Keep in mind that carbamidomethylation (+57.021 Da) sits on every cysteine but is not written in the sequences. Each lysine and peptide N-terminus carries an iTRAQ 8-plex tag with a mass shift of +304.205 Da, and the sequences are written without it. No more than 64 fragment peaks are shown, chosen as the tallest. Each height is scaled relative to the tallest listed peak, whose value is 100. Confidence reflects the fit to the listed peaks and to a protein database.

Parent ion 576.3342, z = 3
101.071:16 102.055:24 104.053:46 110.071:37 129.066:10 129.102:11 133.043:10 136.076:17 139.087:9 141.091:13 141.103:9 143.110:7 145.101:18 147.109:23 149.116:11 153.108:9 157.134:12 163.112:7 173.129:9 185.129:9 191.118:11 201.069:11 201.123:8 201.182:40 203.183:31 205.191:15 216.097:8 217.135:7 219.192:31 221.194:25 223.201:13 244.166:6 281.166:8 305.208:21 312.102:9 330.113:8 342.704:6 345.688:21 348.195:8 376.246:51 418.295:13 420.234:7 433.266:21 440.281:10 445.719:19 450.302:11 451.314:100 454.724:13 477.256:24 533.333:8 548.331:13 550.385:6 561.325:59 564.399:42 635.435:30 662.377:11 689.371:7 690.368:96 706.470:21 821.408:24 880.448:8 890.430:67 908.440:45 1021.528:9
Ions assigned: 451.314 = y1 +K | 564.399 = y2 +L | 635.435 = y3 +A | 706.470 = y4 +A | 376.246 = b1 +A | 433.266 = b2 +G | 561.325 = b3 +Q | 690.368 = b4 +E | 821.408 = b5 +M | 908.440 = b6 +S | 1021.528 = b7 +L | 890.430 = b6-H2O | 533.333 = a3 | 662.377 = a4 | 880.448 = a6 | 157.134 = internal LA-CO | 173.129 = internal SL-CO | 185.129 = internal LA | 201.123 = internal SL | 101.071 = imm Q | 102.055 = imm E | 104.053 = imm M | 305.208 = intact tag
Call: AGQEMSLAALK (confidence 99%)
Calculated mass: 1725.9909 Da; Cleavages seen: 10 of 10; Measured neutral mass: 1725.981 Da; Residues the ladder does not order: none

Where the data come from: Sample from Capra hircus. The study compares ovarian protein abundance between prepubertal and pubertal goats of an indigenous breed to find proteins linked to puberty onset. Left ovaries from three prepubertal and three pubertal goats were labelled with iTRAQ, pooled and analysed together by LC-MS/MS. Ovarian proteins extracted, trypsin digested, iTRAQ labelled and pooled; Easy-nLC 1200 C18 nano-LC (60 min gradient) coupled to Orbitrap Exploris 480, nano-ESI positive, data-dependent acquisition with HCD. Recorded for this sample: strain: Anhui white goat; material: ovary; itraq mix: prepubertal and pubertal ovaries. Protein cleavage by trypsin.